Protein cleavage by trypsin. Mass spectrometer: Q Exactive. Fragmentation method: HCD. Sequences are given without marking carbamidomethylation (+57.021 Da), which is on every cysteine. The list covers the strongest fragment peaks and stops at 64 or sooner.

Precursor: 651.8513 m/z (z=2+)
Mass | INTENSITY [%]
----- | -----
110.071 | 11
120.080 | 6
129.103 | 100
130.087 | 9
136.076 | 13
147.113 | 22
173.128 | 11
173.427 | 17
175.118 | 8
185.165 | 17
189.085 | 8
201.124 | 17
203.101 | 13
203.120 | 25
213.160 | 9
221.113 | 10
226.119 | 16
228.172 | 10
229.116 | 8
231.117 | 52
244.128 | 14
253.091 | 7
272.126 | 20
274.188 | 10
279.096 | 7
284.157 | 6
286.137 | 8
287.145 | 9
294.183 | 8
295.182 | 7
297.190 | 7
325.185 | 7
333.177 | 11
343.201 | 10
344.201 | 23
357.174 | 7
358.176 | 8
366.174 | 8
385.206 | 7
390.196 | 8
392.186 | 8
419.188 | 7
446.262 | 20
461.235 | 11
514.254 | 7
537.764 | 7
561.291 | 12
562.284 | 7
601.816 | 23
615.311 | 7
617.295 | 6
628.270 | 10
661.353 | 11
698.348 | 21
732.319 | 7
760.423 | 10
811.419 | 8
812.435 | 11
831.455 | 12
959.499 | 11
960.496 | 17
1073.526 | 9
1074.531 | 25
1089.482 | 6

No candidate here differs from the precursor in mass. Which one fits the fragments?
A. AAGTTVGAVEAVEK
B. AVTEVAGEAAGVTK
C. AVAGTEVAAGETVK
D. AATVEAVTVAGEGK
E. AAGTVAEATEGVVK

Option D, AATVEAVTVAGEGK.

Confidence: almost certain
Explained peaks:
- y1-H2O, 129.103
- y1-NH3, 130.087
- y1, 147.113
- b3-H2O, 226.119
- b3, 244.128
- b4-H2O, 325.185
- y3, 333.177
- b4, 343.201
- y4, 390.196
- y5, 461.235
- y7, 661.353
- y8, 760.423
- y9, 831.455
- y10, 960.496